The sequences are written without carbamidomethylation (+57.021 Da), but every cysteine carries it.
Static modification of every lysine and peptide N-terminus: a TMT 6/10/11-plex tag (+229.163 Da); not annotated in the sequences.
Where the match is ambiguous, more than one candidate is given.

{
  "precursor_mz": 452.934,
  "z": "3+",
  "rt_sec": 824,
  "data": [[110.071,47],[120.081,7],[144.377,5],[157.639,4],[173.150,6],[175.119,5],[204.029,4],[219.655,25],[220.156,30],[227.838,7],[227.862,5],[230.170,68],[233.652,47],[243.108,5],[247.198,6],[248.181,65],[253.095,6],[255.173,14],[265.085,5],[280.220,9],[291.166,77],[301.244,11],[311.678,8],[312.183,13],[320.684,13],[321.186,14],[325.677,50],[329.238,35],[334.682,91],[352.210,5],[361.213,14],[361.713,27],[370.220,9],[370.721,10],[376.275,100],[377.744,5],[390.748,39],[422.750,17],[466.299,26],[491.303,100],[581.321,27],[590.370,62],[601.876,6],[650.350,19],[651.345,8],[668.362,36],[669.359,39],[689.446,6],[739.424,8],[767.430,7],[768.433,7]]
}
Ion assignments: 376.275 [y1] | 491.303 [y2] | 590.370 [y3] | 689.446 [y4] | 329.238 [b1] | 466.299 [b2] | 233.652 [b2^2+] | 581.321 [b3] | 291.166 [b3^2+] | 668.362 [b4] | 334.682 [b4^2+] | 767.430 [b5] | 650.350 [b4-H2O] | 325.677 [b4-H2O^2+] | 301.244 [a1] | 253.095 [HD internal] | 110.071 [imm(H)] | 230.170 [intact tag]
Interpretation: VHDSVVDK
Estimated probability: 99%
Other candidates: n/a
Modified residues: only the fixed ones; Theoretical neutral mass: 1355.7815 Da; Share of listed intensity explained: 65%; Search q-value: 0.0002; Protein match: Transcobalamin-2 (TCN2, P20062); Taxon: Homo sapiens; Measured neutral mass: 1355.780 Da; Stretches of unproven order: none

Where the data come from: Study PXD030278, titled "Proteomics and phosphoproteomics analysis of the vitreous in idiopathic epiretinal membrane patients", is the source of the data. The sample was taken from Homo sapiens. Experimental condition: material: vitreous humor. Cleaved with trypsin. The mass spectrometer used was Orbitrap Exploris 480, with HCD as the fragmentation method.